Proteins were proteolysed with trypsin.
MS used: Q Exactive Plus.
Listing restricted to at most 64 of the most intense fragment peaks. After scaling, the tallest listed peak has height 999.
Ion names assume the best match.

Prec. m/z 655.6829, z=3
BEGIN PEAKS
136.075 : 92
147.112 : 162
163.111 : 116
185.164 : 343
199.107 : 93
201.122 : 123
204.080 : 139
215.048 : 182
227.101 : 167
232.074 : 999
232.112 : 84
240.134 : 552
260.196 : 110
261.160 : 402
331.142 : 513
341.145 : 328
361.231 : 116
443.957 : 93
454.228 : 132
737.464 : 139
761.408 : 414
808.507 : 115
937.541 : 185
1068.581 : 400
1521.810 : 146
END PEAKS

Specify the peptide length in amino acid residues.
Peptide length = 17 residues.

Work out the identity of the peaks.
147.11	y1 +K
260.20	y2 +L
737.46	y6
808.51	y7 +A
937.54	y8 +E
1068.58	y9 +M
1521.81	y13
761.41	y13++
232.07	b2 +AC[Carbamidomethyl]
331.14	b3 +V
204.08	a2
199.11	internal PE-CO
227.10	internal PE
341.15	internal PEN
454.23	internal IPEN

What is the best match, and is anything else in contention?
AC[Carbamidomethyl]VIPENIMEAHNIILK
P(correct): 99%

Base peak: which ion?
The ion b2 accounts for m/z 232.074: the first 2 residues (AC), charge 1+.

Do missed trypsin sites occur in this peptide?
Missed sites: 0.